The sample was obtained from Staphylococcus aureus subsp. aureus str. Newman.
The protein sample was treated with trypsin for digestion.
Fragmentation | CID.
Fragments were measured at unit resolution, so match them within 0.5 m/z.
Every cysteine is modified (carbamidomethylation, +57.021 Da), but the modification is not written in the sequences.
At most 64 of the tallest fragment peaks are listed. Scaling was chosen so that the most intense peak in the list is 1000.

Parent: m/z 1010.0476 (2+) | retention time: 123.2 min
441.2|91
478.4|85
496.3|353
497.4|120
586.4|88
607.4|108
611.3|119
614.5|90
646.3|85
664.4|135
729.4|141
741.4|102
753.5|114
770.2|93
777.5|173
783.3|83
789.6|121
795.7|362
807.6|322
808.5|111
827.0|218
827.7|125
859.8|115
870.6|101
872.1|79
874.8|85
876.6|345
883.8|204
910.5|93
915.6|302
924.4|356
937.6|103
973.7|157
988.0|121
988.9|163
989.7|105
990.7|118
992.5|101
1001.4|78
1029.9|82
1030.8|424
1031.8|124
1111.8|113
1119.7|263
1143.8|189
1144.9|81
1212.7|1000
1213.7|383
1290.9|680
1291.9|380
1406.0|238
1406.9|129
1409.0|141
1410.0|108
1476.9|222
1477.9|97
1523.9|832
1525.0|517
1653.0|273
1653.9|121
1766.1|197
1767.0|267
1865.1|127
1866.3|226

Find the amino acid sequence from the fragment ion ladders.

A neutral mass of 2018.081 Da follows from the precursor at m/z 1010.0476 with charge 2+.

y ladder, read from the C-terminal end, beginning with water plus a proton (19.018):
y? 496.3: +477.3 = an unread stretch
y? 807.6: +311.3 = an unread stretch
y? 973.7: +166.1 = an unread stretch
y? 1030.8: +57.1 = G
y? 1143.8: +113.0 = L/I
y? 1290.9: +147.1 = F
y? 1406.0: +115.1 = D
y? 1476.9: +70.9 = A
From the last y ion to the whole peptide (MH+): 542.2 = an unread stretch

Take a proton (1.007) as the start and read the b series from the N-terminus:
b? 614.5: +613.5 = an unread stretch
b? 729.4: +114.9 = D
b? 876.6: +147.2 = F
b? 1212.7: +336.1 = an unread stretch
b? 1409.0: +196.3 = possibly P + V
b? 1523.9: +114.9 = D
b? 1653.0: +129.1 = E
b? 1766.1: +113.1 = L/I
b? 1865.1: +99.0 = V
Final b -> MH+ less water: 136.0 = an unread stretch

The steps fix [542.2]ADFLG[166.1][196.3]DELV[136.0], where a mass stands for residues that they leave open. Any L could be I.

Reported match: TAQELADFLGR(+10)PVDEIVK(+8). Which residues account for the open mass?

The gap of 542.2 is TAQEL, calculated 542.270.
The gap of 166.1 is R(+10), calculated 166.109.
The gap of 196.3 is PV, calculated 196.121.
The gap of 136.0 is K(+8), calculated 136.109.
Peptide mass: 2018.080 Da (calculated).

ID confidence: near certain
Annotation:
478.4 y4-H2O
496.3 y4
497.4 y4 M+1
586.4 a6
614.5 b6
646.3 y11^2
729.4 b7
789.6 y7-H2O
795.7 y14^2
807.6 y7
808.5 y7 M+1
876.6 b8
883.8 b16^2
924.4 y16^2
973.7 y8
1001.4 parent-H2O^2
1030.8 y9
1031.8 y9 M+1
1143.8 y10
1144.9 y10 M+1
1212.7 b11
1213.7 b11 M+1
1290.9 y11
1291.9 y11 M+1
1406.0 y12
1406.9 y12 M+1
1409.0 b13
1410.0 b13 M+1
1476.9 y13
1477.9 y13 M+1
1523.9 b14
1525.0 b14 M+1
1653.0 b15
1653.9 b15 M+1
1766.1 b16
1767.0 b16 M+1
1865.1 b17